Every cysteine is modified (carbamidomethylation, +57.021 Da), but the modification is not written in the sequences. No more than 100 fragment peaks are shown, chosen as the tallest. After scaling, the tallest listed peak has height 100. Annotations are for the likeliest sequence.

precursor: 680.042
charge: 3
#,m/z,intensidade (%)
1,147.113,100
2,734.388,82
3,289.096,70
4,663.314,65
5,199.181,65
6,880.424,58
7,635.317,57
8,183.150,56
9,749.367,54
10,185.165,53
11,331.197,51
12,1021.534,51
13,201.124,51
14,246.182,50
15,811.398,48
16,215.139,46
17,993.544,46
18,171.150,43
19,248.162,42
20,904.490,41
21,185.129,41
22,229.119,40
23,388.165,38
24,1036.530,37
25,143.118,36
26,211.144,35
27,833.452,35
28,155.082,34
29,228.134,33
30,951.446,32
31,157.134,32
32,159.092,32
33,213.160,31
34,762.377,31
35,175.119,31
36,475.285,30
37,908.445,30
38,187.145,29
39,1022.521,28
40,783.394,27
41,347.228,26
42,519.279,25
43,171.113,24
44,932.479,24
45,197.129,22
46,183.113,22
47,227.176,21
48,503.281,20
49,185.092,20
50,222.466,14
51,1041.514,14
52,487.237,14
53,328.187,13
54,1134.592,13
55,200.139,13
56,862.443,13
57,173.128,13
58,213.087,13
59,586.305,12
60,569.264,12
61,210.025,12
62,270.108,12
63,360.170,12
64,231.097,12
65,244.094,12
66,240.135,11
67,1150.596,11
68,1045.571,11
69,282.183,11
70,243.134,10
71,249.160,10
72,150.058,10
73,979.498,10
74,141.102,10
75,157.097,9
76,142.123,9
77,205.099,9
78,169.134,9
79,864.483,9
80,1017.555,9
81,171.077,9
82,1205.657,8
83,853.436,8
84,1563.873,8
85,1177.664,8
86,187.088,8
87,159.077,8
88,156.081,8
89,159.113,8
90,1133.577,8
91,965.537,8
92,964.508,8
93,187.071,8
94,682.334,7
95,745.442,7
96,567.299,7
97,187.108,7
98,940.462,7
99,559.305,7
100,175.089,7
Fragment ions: -
Likeliest peptide: not identified

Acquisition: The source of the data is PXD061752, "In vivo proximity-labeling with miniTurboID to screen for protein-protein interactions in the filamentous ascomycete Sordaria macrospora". This one is from Sordaria macrospora. The sample: material: mycelium, biotin affinity-enriched proteins; medium: Biomalt maize medium. The digestion used trypsin. Data were collected on Q Exactive HF. The software merged each recognised isotope cluster into one peak at charge 1.